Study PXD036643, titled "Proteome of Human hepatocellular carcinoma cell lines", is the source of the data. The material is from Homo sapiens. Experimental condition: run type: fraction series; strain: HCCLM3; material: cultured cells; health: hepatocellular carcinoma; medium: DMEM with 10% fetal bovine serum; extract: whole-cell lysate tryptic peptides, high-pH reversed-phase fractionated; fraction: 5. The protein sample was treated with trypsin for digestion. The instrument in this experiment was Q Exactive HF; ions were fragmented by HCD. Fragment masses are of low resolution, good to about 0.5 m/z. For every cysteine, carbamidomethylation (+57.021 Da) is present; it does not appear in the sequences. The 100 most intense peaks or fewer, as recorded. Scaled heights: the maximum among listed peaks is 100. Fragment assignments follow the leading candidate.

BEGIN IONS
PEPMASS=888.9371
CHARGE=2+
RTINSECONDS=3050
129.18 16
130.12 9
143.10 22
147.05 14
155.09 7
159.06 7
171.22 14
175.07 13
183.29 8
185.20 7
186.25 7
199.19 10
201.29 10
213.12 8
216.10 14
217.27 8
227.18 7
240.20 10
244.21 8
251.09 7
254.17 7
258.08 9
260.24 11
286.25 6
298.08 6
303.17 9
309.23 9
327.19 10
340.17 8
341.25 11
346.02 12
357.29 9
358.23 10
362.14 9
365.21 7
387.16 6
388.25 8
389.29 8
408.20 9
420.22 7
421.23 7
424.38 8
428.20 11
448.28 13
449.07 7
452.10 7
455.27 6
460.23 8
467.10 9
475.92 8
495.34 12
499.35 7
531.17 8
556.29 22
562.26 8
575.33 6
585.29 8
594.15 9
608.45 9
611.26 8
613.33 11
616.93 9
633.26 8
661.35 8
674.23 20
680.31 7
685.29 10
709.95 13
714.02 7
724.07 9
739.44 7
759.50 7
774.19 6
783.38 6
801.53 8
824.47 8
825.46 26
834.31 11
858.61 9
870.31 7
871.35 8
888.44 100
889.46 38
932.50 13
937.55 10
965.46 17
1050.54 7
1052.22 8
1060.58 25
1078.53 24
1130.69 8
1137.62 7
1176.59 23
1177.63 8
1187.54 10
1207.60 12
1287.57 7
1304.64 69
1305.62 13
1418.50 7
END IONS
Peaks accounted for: y_1 147.05; y_2 260.24; y_5 562.26; y_9 1060.58; y_10 1207.60; y_11 1304.64; b_2 171.22; b_3 258.08; b_9 965.46; b_10 1078.53; b_3-H2O 240.20; b_4-H2O 327.19; b_5-H2O 455.27; a_2 143.10; y_11 M+1 1305.62
Proposed sequence: GISSQPFPELHCAALK and a sodium ion in place of a proton (+21.982 Da), position not fixed by the fragments (probable)
Organism: Homo sapiens
Precursor neutral mass: 1775.860 Da